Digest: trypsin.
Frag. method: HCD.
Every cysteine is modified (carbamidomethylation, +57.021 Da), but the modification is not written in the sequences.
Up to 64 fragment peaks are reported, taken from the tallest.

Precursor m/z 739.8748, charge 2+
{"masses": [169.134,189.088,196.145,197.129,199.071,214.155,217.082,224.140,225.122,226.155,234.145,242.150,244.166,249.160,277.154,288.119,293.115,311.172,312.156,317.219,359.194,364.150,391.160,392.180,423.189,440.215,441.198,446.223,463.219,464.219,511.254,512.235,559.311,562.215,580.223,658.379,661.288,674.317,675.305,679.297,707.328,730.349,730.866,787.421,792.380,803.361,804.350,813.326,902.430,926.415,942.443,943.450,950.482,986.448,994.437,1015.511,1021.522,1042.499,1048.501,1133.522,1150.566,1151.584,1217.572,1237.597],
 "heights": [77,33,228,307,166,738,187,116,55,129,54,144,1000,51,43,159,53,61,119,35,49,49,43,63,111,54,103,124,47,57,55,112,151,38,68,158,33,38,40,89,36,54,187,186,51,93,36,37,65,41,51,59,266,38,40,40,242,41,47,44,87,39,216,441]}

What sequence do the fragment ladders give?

The precursor at m/z 739.8748, charge 2+, has a neutral mass of 1477.735 Da.

Start at 19.018 (water plus a proton) and follow the y series from the C-terminus:
y2 244.166: +225.148 = a mass that would fit K + P
y3 359.194: +115.028 = D
y4 446.223: +87.029 = S
y5 559.311: +113.088 = L/I
y6 658.379: +99.068 = V
y7 787.421: +129.042 = E
y8 950.482: +163.061 = Y
y9 1021.522: +71.040 = A
y10 1150.566: +129.044 = E
y11 1237.597: +87.031 = S
The gap from the last y ion to the whole peptide (MH+) is 241.15, which corresponds to a mass that would fit L/I + Q

So far the sequence reads [gap 241.15]SEAYEVLSD[gap 225.148], with masses in place of the unread parts. Any L could be I.

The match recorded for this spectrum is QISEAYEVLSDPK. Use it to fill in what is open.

Gap 241.15 -> QI (241.143)
Gap 225.148 -> PK (225.148)
The whole peptide comes to 1477.730 Da, against 1477.735 measured.

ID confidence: 0.99
Interpreted peaks: {"internal SE-CO": 189.088, "internal SE-H2O": 199.071, "a2": 214.155, "internal SE": 217.082, "b2-H2O": 224.140, "b2-NH3": 225.122, "y2-H2O": 226.155, "b2": 242.150, "y2": 244.166, "internal SEA": 288.119, "internal YE": 293.115, "b3-H2O": 311.172, "b3-NH3": 312.156, "y3": 359.194, "internal EAY": 364.150, "internal YEV": 392.180, "b4-H2O": 440.215, "b4-NH3": 441.198, "y4": 446.223, "internal AYEV": 463.219, "b5-NH3": 512.235, "y5": 559.311, "y6": 658.379, "b6-H2O": 674.317, "b6-NH3": 675.305, "precursor-H2O^2": 730.866, "y7": 787.421, "b7-H2O": 803.361, "b8-H2O": 902.430, "y8": 950.482, "b9-H2O": 1015.511, "y9": 1021.522, "y10": 1150.566, "b11-H2O": 1217.572, "y11": 1237.597}